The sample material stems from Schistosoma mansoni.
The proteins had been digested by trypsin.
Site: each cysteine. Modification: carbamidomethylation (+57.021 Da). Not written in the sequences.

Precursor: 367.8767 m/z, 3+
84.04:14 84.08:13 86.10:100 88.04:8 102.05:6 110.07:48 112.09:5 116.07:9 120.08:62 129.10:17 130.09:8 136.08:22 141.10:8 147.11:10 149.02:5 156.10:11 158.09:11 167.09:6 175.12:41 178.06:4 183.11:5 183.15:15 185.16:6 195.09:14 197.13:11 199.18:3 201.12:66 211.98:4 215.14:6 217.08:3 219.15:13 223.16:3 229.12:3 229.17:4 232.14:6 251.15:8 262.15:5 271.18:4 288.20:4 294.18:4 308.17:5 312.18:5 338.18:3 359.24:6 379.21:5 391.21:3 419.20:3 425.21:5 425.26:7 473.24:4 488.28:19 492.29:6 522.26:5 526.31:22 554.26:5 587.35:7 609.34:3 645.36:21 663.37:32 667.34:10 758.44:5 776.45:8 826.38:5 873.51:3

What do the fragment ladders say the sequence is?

The precursor at m/z 367.8767 with charge 3+ has a neutral mass of 1100.608 Da.

y ladder, read from the C-terminal end, beginning with water plus a proton (19.018):
y1 175.12: +156.10 = R
y2 312.18: +137.06 = H
y3 425.26: +113.08 = L/I
y4 526.31: +101.05 = T
y5 663.37: +137.06 = H
y6 776.45: +113.08 = L/I
y7 873.51: +97.06 = P
From the final y ion to the whole peptide (MH+): 228.11 = a gap consistent with D + L/I, or E + V, or M + P, or N + N

Partial sequence: [228.11 Da]PLHTLHR. L is written for L/I.

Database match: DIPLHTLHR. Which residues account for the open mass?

Gap 228.11 -> DI (228.111)
The whole peptide comes to 1100.609 Da, against 1100.608 measured.

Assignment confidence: very high, 99%
Annotation:
* 86.10 = immonium L/I
* 88.04 = a1
* 110.07 = immonium H
* 112.09 = immonium R-NH3
* 158.09 = y1-NH3
* 175.12 = y1
* 197.13 = internal TL-H2O
* 201.12 = a2
* 215.14 = internal TL
* 223.16 = internal LH-CO
* 229.12 = b2
* 251.15 = internal LH
* 312.18 = y2
* 425.26 = y3
* 526.31 = y4
* 645.36 = y5-H2O
* 663.37 = y5
* 758.44 = y6-H2O
* 776.45 = y6
* 873.51 = y7